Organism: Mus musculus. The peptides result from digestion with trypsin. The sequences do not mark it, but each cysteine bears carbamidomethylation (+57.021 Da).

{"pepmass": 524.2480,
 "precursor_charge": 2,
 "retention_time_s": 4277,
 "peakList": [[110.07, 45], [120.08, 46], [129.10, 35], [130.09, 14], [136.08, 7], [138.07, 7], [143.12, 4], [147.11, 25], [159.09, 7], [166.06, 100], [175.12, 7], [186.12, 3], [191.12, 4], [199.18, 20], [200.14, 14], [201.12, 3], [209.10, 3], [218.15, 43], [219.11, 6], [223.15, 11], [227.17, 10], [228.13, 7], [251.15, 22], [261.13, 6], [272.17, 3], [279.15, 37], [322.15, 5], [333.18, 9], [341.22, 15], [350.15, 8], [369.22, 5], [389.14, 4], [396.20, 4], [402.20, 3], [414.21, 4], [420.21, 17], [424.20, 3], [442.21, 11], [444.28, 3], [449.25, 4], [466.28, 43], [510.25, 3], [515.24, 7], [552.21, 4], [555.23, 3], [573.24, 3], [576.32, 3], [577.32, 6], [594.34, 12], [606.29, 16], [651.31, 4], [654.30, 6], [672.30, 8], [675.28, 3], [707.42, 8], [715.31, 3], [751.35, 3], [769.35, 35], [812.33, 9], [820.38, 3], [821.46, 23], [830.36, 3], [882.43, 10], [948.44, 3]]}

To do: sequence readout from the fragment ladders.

The precursor sits at m/z 524.2480 with charge 2+, so the neutral mass is 1046.481 Da.

The y ladder begins at 19.018 (water plus a proton) and is read from the C-terminus:
y1 147.11: +128.09 = K
y2 218.15: +71.04 = A
y3 333.18: +115.03 = D
y4 420.21: +87.03 = S
y5 606.29: +186.08 = W
y6 769.35: +163.06 = Y
y7 882.43: +113.08 = L/I
Remainder from the last y ion to MH+: 165.06 = H with the terminal +27.99

b series (read from the N-terminus; start 1.007, a proton):
b1 166.06: +165.05 = H with the terminal +27.99
b2 279.15: +113.09 = L/I
b3 442.21: +163.06 = Y
b5 715.31: +273.10 = tentatively C(+57.02) + L/I, or S + W, order unknown
From the final b ion to the whole peptide (MH+ minus water): 314.17 = tentatively K + W, order unknown

Peptide matched to the spectrum: [Formyl]-HIYWSDAK, computed mass 1046.482 Da. The mass differences alone cannot distinguish L from I.

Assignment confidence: very likely
Peak labels: 110.07: imm H; 129.10: y1-H2O; 130.09: y1-NH3; 136.08: imm Y; 138.07: a1; 147.11: y1; 159.09: imm W; 166.06: b1; 200.14: y2-H2O; 201.12: y2-NH3; 218.15: y2; 251.15: a2; 261.13: b2-H2O; 279.15: b2; 322.15: int YW-CO; 333.18: y3; 350.15: int YW; 389.14: int WSD; 402.20: y4-H2O; 414.21: a3; 420.21: y4; 424.20: b3-H2O; 442.21: b3; 515.24: precursor-H2O^2; 552.21: int YWSD; 606.29: y5; 715.31: b5; 751.35: y6-H2O; 769.35: y6; 812.33: b6-H2O; 882.43: y7